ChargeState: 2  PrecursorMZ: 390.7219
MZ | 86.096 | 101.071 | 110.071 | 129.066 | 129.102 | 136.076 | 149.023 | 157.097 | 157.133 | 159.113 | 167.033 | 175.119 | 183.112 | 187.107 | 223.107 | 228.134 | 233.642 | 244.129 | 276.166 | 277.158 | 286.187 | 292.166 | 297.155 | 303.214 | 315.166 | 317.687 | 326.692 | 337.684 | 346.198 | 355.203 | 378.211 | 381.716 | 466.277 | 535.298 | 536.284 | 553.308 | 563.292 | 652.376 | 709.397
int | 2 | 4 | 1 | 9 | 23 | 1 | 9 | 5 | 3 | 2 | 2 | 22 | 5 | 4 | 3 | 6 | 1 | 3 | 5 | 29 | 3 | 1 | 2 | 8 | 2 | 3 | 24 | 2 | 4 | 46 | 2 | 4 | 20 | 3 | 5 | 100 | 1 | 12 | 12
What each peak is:
ion	m/z
y(1)	175.119
y(2)	303.214
y(3)	466.277
y(4)	553.308
y(4)++	277.158
y(5)	652.376
y(5)++	326.692
y(6)	709.397
y(6)++	355.203
b(2)	129.066
b(3)	228.134
b(4)	315.166
y(2)-NH3	286.187
y(4)-H2O	535.298
y(4)-NH3	536.284
y(5)-H2O++	317.687
y(6)-H2O++	346.198
b(4)-H2O	297.155
a(2)	101.071
parent-H2O++	381.716
GV-CO internal	129.102
GV internal	157.097
VS-CO internal	159.113
VS internal	187.107
GVS internal	244.129
YK internal	292.166
immonium Y	136.076
Possible identities:
* AGVSYKR | almost certain
Molecular formula: C34H57N11O10
Monoisotopic mass: 779.4290 Da
Error: +0.3 ppm
Intensity explained: 91%
Cleavages seen: 6 of 6
Stretches of unproven order: none

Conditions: Experimental condition: material: cell lysate; treatment: vehicle (DMSO); time: 4 h. Protease used: trypsin. The peptides were measured on Orbitrap Fusion.